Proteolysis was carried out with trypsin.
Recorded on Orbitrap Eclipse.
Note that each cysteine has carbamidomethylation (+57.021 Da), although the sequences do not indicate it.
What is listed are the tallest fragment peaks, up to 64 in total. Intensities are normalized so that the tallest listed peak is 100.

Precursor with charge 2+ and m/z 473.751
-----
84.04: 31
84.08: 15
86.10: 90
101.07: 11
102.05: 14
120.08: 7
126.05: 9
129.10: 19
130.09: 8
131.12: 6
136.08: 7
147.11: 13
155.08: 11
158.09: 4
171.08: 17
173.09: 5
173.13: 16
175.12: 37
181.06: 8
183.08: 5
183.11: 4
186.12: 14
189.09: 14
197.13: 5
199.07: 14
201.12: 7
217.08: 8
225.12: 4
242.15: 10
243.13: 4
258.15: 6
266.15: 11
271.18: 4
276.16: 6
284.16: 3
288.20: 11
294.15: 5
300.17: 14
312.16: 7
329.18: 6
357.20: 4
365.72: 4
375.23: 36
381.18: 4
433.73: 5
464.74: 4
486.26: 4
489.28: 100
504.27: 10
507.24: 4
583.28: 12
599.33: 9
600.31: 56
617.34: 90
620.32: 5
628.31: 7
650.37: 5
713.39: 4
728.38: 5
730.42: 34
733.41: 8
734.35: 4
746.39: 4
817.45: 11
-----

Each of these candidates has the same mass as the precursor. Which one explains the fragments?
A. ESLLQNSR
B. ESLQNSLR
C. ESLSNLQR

B, i.e. ESLQNSLR. b and y ions matched in the spectrum: 6 for A, 9 for B and 6 for C.

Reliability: 0.99
Assigned peaks: {"84.04": "imm. E-H2O", "86.10": "imm. L/I", "101.07": "imm. Q", "102.05": "a1", "158.09": "y1-NH3", "173.13": "SL-CO internal", "175.12": "y1", "183.11": "SL-H2O internal", "189.09": "a2", "199.07": "b2-H2O", "201.12": "SL internal", "217.08": "b2", "242.15": "LQ internal", "271.18": "y2-NH3", "288.20": "y2", "300.17": "y5-H2O^2", "312.16": "b3-H2O", "329.18": "SLQ internal", "357.20": "y6-NH3^2", "365.72": "y6^2", "375.23": "y3", "489.28": "y4", "599.33": "y5-H2O", "600.31": "y5-NH3", "617.34": "y5", "713.39": "y6-NH3", "730.42": "y6", "817.45": "y7"}